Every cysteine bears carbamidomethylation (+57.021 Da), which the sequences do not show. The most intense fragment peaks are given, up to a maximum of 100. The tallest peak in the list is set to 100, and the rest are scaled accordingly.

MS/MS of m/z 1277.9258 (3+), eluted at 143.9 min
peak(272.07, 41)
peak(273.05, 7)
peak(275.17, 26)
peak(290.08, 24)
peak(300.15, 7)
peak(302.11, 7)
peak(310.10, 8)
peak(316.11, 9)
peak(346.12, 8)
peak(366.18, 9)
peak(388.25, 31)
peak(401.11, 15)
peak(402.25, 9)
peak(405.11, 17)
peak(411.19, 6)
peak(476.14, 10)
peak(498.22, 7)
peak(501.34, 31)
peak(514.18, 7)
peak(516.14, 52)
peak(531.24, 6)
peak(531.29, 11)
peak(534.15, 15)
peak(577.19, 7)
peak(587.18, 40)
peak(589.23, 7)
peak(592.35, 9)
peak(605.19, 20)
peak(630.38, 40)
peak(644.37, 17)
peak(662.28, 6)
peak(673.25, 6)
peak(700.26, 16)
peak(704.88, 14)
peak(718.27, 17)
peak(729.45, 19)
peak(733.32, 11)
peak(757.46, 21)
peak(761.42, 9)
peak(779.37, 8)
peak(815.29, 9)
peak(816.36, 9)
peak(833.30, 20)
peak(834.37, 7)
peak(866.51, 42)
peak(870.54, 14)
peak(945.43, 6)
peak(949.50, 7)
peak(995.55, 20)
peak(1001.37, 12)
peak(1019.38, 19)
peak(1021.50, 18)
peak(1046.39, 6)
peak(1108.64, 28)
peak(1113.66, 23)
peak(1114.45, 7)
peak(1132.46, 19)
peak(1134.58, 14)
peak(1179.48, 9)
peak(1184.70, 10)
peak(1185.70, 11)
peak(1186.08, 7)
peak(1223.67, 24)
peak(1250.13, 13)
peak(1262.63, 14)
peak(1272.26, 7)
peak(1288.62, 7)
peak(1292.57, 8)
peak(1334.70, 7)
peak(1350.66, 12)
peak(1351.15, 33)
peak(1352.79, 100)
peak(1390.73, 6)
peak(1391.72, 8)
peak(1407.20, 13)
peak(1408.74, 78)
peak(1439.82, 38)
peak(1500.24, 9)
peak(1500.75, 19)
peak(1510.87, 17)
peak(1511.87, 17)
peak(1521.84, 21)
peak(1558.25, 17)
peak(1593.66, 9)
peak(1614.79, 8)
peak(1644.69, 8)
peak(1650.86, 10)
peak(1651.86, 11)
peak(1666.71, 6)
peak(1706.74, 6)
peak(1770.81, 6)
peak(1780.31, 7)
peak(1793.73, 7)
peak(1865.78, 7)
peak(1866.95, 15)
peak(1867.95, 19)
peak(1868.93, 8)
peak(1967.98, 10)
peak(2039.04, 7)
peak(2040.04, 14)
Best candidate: ECEDALDWISDKEAMATSEELGQDLEHVELLQK, probability 0.99
Chemical formula: C162H255N41O62S2
Source protein: Spectrin alpha chain, non-erythrocytic 1 (sptan1, A0A8C4ER16)
Location: 157-189
Protein's organism: Dicentrarchus labrax
Measured neutral mass: 3830.756 Da
Peak identities: 272.07 b2-H2O | 275.17 y2 | 290.08 b2 | 300.15 int. DAL | 302.11 int. DW | 316.11 int. EDA | 346.12 int. SEE | 366.18 int. EHV | 388.25 y3 | 401.11 b3-H2O | 405.11 int. CED | 476.14 int. CEDA | 501.34 y4 | 516.14 b4-H2O | 534.15 b4 | 577.19 a5 | 587.18 b5-H2O | 605.19 b5 | 630.38 y5 | 700.26 b6-H2O | 704.88 y12²⁺ | 718.27 b6 | 729.45 y6 | 761.42 y13²⁺ | 815.29 b7-H2O | 833.30 b7 | 866.51 y7 | 995.55 y8 | 1001.37 b8-H2O | 1019.38 b8 | 1108.64 y9 | 1114.45 b9-H2O | 1132.46 b9 | 1223.67 y10 | 1272.26 precursor-NH3³⁺ | 1334.70 y11-NH3 | 1350.66 y24²⁺ | 1351.15 y24²⁺ iso1 | 1390.73 y12-H2O | 1391.72 y12-NH3 | 1407.20 y25²⁺ | 1408.74 y12 | 1500.24 y26²⁺ | 1500.75 y26²⁺ iso1 | 1521.84 y13 | 1644.69 b14-H2O | 1650.86 y14 | 1651.86 y14 iso1 | 1793.73 b15 | 1866.95 y16 | 1867.95 y16 iso1 | 1967.98 y17 | 2039.04 y18 | 2040.04 y18 iso1

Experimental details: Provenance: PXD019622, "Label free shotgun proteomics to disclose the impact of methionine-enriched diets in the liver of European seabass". The material is from Dicentrarchus labrax. Conditions of this sample: material: liver; time: 85 days of feeding. The digest was prepared with trypsin. Measured on Q Exactive.